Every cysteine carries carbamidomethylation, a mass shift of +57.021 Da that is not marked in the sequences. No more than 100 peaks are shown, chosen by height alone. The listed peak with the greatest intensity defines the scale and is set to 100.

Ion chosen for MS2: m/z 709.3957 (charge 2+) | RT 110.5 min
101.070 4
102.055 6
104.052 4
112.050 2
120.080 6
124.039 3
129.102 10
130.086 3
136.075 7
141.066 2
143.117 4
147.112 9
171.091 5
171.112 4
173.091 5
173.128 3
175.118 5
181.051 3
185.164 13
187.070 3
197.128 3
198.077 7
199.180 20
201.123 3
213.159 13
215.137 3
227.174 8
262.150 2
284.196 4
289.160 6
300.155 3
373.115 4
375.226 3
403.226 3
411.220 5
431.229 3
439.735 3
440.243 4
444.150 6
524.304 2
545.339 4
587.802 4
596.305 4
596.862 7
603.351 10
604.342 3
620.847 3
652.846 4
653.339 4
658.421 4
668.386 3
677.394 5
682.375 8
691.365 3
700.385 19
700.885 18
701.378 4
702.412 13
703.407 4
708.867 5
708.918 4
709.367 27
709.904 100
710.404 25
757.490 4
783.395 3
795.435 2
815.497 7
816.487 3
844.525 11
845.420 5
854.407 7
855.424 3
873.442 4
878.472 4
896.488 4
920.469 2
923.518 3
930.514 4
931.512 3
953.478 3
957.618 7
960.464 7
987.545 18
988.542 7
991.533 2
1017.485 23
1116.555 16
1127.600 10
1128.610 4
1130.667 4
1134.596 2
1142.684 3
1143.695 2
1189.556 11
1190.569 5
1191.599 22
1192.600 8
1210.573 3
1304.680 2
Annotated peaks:
m/z 175.118: y1
m/z 403.226: y3
m/z 603.351: y5
m/z 702.412: y6
m/z 815.497: y7
m/z 930.514: y8
m/z 987.545: y9
m/z 1191.599: y11
m/z 596.305: y11++
m/z 1304.680: y12
m/z 652.846: y12++
m/z 227.174: b2
m/z 284.196: b3
m/z 431.229: b4
m/z 1127.600: y11-CH4SO
m/z 620.847: y12-CH4SO++
m/z 199.180: a2
m/z 700.385: precursor-H2O++
m/z 102.055: E immonium
m/z 104.052: M immonium
m/z 700.885: precursor-H2O++ 13C
m/z 931.512: y8 13C
m/z 988.542: y9 13C
m/z 1128.610: y11-CH4SO 13C
m/z 1192.600: y11 13C
Best match: ILGM[Oxidation]GDIVSLVER
Assignment confidence: probable
PTMs: oxidation on M4 | Formula: C61H108N16O20S | Bond coverage: 10 of 12
Probable second peptide in the scan: IVISQANSTVVGDYGTITYK (3+, m/z 710.38): y1 147.112, b2 213.159, y3 411.220, y4 524.304, y6 682.375, y8 960.464, y9 1017.485, y10 1116.555

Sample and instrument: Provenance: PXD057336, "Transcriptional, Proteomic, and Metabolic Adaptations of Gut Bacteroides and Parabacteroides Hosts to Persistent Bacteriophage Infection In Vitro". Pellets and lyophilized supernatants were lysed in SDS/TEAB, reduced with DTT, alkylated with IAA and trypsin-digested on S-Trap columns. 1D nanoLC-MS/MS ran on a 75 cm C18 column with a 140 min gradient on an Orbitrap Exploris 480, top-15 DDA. The enzyme used for digestion was trypsin. Recorded with HCD fragmentation (instrument: Orbitrap Exploris 480).